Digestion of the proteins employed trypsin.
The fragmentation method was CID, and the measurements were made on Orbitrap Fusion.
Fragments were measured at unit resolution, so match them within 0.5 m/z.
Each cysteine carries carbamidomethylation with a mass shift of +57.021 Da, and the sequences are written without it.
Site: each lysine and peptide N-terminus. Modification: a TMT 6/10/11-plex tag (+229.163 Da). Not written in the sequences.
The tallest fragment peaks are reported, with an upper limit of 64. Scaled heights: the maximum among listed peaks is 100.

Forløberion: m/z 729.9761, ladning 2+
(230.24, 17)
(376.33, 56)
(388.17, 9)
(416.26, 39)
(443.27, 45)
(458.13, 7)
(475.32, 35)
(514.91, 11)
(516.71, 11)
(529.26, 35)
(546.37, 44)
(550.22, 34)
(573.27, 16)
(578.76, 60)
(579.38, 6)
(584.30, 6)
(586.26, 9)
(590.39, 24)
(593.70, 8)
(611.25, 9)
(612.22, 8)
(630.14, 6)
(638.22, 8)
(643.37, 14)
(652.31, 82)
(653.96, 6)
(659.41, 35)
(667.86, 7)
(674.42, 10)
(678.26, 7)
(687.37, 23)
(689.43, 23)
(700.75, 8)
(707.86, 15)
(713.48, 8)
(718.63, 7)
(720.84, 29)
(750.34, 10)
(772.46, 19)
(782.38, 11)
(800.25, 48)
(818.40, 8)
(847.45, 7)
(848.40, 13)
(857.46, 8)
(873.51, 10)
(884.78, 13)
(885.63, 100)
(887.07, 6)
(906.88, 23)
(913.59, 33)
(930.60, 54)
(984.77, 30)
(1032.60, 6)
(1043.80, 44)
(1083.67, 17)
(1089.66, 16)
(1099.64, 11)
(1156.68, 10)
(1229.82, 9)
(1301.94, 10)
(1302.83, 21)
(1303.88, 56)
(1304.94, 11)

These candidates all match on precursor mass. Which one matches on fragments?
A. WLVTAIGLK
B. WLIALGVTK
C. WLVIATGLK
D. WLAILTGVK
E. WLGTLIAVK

Choice E (WLGTLIAVK). Totals of matched b and y ions: 10 for A, 7 for B, 9 for C, 9 for D and 16 for E.

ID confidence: near certain
Fragment matches:
  376.33 y(1)
  930.60 y(7)
  546.37 y(3)
  1043.80 y(8)
  416.26 b(1)
  475.32 y(2)
  529.26 b(2)
  659.41 y(4)
  913.59 b(6)
  720.84 precursor-H2O^2
  687.37 b(4)
  772.46 y(5)
  1083.67 b(8)
  782.38 b(5)-H2O
  873.51 y(6)
  388.17 a(1)
  586.26 b(3)